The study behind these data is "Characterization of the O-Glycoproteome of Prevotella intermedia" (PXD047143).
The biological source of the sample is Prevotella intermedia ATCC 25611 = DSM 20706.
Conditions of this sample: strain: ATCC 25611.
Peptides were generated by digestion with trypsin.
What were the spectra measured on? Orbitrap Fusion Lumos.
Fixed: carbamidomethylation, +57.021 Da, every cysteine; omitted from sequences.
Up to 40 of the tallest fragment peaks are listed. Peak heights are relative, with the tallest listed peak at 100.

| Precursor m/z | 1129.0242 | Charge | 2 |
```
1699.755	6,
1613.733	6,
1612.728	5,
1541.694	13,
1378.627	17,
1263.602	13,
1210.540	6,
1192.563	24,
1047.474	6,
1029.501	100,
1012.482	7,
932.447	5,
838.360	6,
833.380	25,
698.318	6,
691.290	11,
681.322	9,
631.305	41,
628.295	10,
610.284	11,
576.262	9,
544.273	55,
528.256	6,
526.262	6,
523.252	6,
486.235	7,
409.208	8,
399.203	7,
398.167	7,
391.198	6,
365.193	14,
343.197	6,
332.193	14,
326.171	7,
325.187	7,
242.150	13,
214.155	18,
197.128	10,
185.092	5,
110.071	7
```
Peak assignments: {"332.193": "y3 +GQK", "544.273": "y5 +PD", "631.305": "y6 +S", "833.380": "y7 +W(ox)", "932.447": "y8 +V", "1029.501": "y9 +P", "1192.563": "y10 +Y", "1263.602": "y11 +A", "1378.627": "y12 +D", "1541.694": "y13 +Y", "1612.728": "y14 +A", "1699.755": "y15 +S", "242.150": "b2 +QL", "343.197": "b3 +T", "526.262": "y5-H2O", "1012.482": "y9-NH3", "325.187": "b3-H2O", "326.171": "b3-NH3", "628.295": "b6-NH3", "1047.474": "b10-H2O", "1210.540": "b11-H2O", "214.155": "a2", "185.092": "int SP", "197.128": "int PV", "398.167": "int PDGQ", "399.203": "int PVW(ox)", "486.235": "int PVW(ox)S", "698.318": "int PVW(ox)SPD", "1613.733": "y14 isotope"}
Best candidate: QLTTNSAYDAYPVW(ox)SPDGQK
Confidence: 90%
Modified residues: oxidation on W14; Calculated monoisotopic mass: 2256.0335 Da; Error: +0.2 ppm; Cleavages seen: 14 of 19; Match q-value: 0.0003; Observed mass: 2256.034 Da; Stretches of unproven order: Q1-L2, T4-N5, P16-D17, G18-K20